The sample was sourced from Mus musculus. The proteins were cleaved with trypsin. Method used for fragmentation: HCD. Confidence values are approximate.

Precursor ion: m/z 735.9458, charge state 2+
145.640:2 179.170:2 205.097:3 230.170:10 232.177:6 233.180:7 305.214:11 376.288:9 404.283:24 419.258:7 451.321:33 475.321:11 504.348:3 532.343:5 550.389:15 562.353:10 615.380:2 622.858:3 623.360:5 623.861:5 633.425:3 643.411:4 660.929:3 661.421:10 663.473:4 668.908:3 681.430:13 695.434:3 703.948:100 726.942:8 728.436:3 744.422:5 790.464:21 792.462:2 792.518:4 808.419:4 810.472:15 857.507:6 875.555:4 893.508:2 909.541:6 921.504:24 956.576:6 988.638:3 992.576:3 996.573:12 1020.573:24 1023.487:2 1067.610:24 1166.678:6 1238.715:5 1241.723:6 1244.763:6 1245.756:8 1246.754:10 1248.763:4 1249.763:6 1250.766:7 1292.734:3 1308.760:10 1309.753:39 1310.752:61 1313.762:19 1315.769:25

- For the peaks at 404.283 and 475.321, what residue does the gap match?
  The match is alanine (A): gap 71.038, residue mass 71.037.

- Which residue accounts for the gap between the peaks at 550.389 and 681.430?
  Peak-to-peak difference 131.041; matches methionine (M), residue mass 131.040.

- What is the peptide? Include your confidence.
    [TMTpro]-VASVEMVK[TMTpro]	confident

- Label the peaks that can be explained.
  m/z 305.214: cleaved tag
m/z 376.288: a1+
m/z 404.283: b1+
m/z 451.321: y1+
m/z 475.321: b2+
m/z 550.389: y2+
m/z 562.353: b3+
m/z 633.425: a4+
m/z 643.411: b4-H2O+
m/z 661.421: b4+
m/z 681.430: y3+
m/z 726.942: precursor-H2O++
m/z 790.464: b5+
m/z 792.462: y4-H2O+
m/z 810.472: y4+
m/z 893.508: a6+
m/z 909.541: y5+
m/z 921.504: b6+
m/z 992.576: a7+
m/z 996.573: y6+
m/z 1020.573: b7+
m/z 1067.610: y7+

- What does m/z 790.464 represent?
  That's b5+ at m/z 790.464, in other words the first 5 residues (VASVE), charge 1+.